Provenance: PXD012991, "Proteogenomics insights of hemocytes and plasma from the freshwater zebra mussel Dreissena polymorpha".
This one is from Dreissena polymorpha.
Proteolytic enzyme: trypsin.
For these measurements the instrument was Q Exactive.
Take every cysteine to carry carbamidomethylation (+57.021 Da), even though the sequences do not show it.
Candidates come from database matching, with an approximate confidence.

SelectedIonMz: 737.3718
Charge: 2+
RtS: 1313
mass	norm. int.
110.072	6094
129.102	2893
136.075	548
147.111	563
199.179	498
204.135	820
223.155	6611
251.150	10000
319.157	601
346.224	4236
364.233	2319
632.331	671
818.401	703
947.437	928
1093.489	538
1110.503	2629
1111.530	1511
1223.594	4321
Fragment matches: 147.11 y1; 204.14 y2; 319.16 y3; 632.33 y6; 818.40 y8; 947.44 y9; 1110.50 y10; 1223.59 y11; 251.15 b2; 364.23 b3; 129.10 y1-H2O; 1093.49 y10-NH3; 346.22 b3-H2O; 223.16 a2; 110.07 imm. H; 136.08 imm. Y
Top hit: HLIYEADANKDGK
Estimated probability: 99%
Mods: none; Calculated monoisotopic mass: 1472.7260 Da; Bond coverage: 8 of 12; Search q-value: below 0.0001; Protein: Reticulocalbin-3 (DPMN_033886, A0A9D4M4L9); Residues: 270-282; Precursor neutral mass: 1472.729 Da